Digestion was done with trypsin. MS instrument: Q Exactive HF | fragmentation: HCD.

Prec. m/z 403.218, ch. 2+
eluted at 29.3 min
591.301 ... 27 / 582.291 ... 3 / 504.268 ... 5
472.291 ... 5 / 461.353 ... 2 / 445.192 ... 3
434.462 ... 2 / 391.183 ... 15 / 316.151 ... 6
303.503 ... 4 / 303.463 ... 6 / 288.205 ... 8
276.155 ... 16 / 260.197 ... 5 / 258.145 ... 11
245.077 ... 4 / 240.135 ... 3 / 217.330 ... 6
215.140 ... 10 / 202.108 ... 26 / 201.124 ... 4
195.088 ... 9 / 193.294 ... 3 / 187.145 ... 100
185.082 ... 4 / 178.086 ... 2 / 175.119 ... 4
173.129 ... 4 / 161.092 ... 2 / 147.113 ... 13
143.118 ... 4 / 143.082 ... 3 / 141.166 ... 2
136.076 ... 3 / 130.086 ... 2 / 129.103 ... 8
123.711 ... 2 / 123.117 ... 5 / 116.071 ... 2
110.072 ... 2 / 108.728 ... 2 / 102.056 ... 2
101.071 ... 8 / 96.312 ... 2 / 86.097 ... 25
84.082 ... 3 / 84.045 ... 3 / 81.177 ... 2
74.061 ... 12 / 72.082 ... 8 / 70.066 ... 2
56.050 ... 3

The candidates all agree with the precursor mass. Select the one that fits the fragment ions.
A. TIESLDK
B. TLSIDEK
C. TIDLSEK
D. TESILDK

Answer: B
Matched b and y ion counts: 3 for A, 6 for B, 4 for C and 1 for D.

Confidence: 99%
Assigned peaks:
- a1, 74.06
- immonium E-H2O, 84.05
- immonium K-NH3, 84.08
- immonium L/I, 86.10
- immonium E, 102.06
- y1-H2O, 129.10
- y1-NH3, 130.09
- y1, 147.11
- internal-LS-CO, 173.13
- a2, 187.15
- internal-LS, 201.12
- b2, 215.14
- internal-DE, 245.08
- y2-H2O, 258.15
- y2, 276.16
- internal-SID, 316.15
- y3, 391.18
- internal-SIDE, 445.19
- y4, 504.27
- y5, 591.30